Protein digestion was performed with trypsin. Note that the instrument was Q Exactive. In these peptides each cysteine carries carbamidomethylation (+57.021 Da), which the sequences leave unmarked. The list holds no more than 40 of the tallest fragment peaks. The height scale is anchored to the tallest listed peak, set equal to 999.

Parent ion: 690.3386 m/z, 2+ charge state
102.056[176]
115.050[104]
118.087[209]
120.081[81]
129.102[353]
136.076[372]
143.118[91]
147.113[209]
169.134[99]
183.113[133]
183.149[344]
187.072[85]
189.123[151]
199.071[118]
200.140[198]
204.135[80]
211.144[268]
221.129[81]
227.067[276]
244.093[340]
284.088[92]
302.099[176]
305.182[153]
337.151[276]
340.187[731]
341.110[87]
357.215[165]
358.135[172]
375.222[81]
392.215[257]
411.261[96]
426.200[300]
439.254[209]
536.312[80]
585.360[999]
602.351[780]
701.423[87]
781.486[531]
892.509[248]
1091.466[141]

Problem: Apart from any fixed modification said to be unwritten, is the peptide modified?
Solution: No modification to report.

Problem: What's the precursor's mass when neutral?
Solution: 1378.663 Da, the result of (m/z minus 1.00728) times 2.

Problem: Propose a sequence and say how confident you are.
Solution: EDGVDYVPLSTGK [0.99]

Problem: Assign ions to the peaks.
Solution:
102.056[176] a1+
115.050[104] ?
118.087[209] ?
120.081[81] ?
129.102[353] y1-H2O+
136.076[372] imm. Y
143.118[91] ?
147.113[209] y1+
169.134[99] ?
183.113[133] ?
183.149[344] ?
187.072[85] ?
189.123[151] ?
199.071[118] ?
200.140[198] ?
204.135[80] y2+
211.144[268] ?
221.129[81] ?
227.067[276] b2-H2O+
244.093[340] ?
284.088[92] b3-H2O+
302.099[176] b3+
305.182[153] y3+
337.151[276] ?
340.187[731] ?
341.110[87] ?
357.215[165] ?
358.135[172] ?
375.222[81] ?
392.215[257] y4+
411.261[96] ?
426.200[300] ?
439.254[209] ?
536.312[80] ?
585.360[999] ?
602.351[780] y6+
701.423[87] y7+
781.486[531] ?
892.509[248] ?
1091.466[141] ?
Probable co-eluting peptide: GGENIEPVPIEVK (2+, m/z 690.87): b2+ at 115.050; b3+ at 244.093; b4+ at 358.135; y3+ at 375.222; y5+ at 585.360; y7+ at 781.486